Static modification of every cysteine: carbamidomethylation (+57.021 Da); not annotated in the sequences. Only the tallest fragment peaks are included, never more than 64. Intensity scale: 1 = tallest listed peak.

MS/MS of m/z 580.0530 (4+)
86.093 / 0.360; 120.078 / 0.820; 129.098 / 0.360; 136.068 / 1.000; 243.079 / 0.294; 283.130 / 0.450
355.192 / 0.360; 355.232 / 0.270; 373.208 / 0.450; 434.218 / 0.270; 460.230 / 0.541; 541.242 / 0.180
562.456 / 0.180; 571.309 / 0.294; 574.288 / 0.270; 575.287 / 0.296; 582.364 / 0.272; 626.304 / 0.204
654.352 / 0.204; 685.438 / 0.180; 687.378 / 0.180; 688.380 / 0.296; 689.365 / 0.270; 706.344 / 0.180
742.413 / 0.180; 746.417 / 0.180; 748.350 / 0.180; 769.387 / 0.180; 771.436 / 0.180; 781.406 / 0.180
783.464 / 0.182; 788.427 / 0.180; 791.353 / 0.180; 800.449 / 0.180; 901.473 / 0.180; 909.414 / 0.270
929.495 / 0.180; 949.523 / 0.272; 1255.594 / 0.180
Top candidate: LGLALNFSVFYYEILNSPEK
ID confidence: probable
Precursor mass error: -9.2 ppm
Order not shown by the fragments: L1-A4, L5-N6, F7-Y12, N16-S17, P18-K20
Annotated peaks:
120.08 → imm F
355.19 → y3-H2O
355.23 → b4
373.21 → y3
574.29 → y5
582.36 → b6
687.38 → y6
800.45 → y7
929.50 → y8

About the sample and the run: Sample: Homo sapiens. Protein cleavage by trypsin. Instrument: TripleTOF 5600.